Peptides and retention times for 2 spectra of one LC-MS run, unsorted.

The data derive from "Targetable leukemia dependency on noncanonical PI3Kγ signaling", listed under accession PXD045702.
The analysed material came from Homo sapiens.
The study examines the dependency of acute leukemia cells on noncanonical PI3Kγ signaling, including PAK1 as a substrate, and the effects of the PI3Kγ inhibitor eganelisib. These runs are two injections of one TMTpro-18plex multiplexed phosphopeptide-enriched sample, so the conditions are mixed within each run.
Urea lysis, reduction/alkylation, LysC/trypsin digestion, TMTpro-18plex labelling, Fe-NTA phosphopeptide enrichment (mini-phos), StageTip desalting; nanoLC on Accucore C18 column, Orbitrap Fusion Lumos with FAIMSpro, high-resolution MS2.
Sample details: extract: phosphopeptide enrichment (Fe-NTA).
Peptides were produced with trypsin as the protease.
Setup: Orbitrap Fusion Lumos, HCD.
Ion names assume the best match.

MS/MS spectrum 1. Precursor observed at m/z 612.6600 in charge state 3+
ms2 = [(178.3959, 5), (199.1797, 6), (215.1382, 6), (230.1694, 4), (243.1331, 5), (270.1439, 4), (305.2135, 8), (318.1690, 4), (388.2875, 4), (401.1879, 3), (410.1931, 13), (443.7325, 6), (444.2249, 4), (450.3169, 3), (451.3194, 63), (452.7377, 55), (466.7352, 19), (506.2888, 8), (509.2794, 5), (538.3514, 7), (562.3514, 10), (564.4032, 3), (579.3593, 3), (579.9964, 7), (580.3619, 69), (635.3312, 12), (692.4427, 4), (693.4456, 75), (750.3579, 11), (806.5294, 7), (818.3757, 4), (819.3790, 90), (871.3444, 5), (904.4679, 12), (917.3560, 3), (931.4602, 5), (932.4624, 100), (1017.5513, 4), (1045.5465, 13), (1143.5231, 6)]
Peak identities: y(1)+ +K(tmtpro) at 451.3194 | y(2)+ +E at 580.3619 | y(3)+ +L at 693.4456 | y(4)+ +I at 806.5294 | b(2)+ +(tmtpro)-SN at 506.2888 | b(3)+ +E at 635.3312 | b(4)+ +D at 750.3579 | b(5)+ +S(ph) at 917.3560 | b(7)+ +LI at 1143.5231 | y(2)-H2O+ at 562.3514 | b(5)-H3PO4+ at 819.3790 | b(6)-H3PO4+ at 932.4624 | b(7)-H3PO4+ at 1045.5465 | precursor-H3PO4+++ at 579.9964 | LE-CO internal at 215.1382 | LE internal at 243.1331 | cleaved tag at 305.2135
Peptide call: (tmtpro)-SNEDS(ph)LILEK(tmtpro) (prob. 99%)
RT: 59.9 min

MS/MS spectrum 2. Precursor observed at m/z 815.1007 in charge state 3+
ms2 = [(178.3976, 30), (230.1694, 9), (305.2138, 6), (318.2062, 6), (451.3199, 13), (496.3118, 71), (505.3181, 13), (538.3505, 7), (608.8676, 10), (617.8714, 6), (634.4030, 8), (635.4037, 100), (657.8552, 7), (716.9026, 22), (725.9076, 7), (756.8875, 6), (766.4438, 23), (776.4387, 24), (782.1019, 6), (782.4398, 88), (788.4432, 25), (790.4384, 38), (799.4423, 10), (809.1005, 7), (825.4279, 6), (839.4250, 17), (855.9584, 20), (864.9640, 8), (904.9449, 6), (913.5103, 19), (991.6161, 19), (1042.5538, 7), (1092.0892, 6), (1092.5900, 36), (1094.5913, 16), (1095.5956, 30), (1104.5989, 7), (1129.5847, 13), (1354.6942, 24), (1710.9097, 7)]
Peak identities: y(1)+ +K(tmtpro) at 451.3199 | y(2)+ +S at 538.3505 | y(3)+ +P at 635.4037 | y(3)++ at 318.2062 | y(4)+ +M at 766.4438 | y(5)+ +F at 913.5103 | y(6)+ +E at 1042.5538 | y(7)+ +S at 1129.5847 | y(9)+ +PQ at 1354.6942 | b(6)++ at 657.8552 | b(9)++ +SEF at 839.4250 | b(10)++ +M at 904.9449 | b(4)-H3PO4+ at 991.6161 | b(4)-H3PO4++ at 496.3118 | b(6)-H3PO4++ at 608.8676 | b(8)-H3PO4++ at 716.9026 | b(8)-H2O++ at 756.8875 | b(9)-H3PO4++ at 790.4384 | b(10)-H3PO4+ at 1710.9097 | b(10)-H3PO4++ at 855.9584 | precursor-H3PO4+++ at 782.4398 | precursor-H2O+++ at 809.1005 | cleaved tag at 305.2138
Peptide call: (tmtpro)-NK(tmtpro)AS(ph)PQSEFMPSK(tmtpro) (prob. 99%)
RT: 50.4 min